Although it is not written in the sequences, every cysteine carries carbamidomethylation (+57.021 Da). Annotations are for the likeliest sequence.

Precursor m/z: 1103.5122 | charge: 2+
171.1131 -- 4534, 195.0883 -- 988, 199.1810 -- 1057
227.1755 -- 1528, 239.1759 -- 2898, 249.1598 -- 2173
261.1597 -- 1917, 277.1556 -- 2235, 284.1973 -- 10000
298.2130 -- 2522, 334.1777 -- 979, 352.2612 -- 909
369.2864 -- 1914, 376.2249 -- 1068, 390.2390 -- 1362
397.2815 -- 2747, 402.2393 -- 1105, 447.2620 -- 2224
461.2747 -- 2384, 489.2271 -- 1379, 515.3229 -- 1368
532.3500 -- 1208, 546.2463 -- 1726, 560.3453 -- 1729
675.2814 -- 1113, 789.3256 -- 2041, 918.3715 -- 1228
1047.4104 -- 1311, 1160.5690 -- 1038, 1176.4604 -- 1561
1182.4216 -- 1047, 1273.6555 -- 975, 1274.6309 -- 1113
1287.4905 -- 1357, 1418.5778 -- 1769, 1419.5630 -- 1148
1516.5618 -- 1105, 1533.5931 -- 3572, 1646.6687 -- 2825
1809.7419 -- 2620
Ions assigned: 284.1973 b3, 171.1131 b2, 1533.5931 y12, 1646.6687 y13, 397.2815 b4, 1809.7419 y14, 298.2130 internal ALL, 461.2747 internal ALLY, 277.1556 internal LY, 249.1598 internal LY-CO, 789.3256 y6, 369.2864 a4, 1418.5778 y11, 560.3453 b5, 546.2463 y4, 1176.4604 y9, 227.1755 internal LL, 489.2271 y3, 390.2390 internal LLY, 1287.4905 y10-NH3, 1047.4104 y8, 918.3715 y7, 532.3500 a5, 675.2814 y5, 1516.5618 y12-NH3, 199.1810 internal LL-CO, 195.0883 internal GH
Sequence: VALLYLDNQEEENEGHWF
Posterior probability: 99%
Also possible: n/a
Calculated monoisotopic mass: 2205.0015 Da | Precursor mass error: +3.8 ppm | Bonds covered: 13 of 17 | Measured neutral mass: 2205.010 Da | Order taken from the database: V1-A2, N8-Q9, H16-F18

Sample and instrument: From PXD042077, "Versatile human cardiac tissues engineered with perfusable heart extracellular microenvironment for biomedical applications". The biological material was derived from Sus scrofa domesticus. The sample: material: decellularized heart extracellular matrix hydrogel. The enzyme used for digestion was trypsin. Setup: Q Exactive HF, HCD.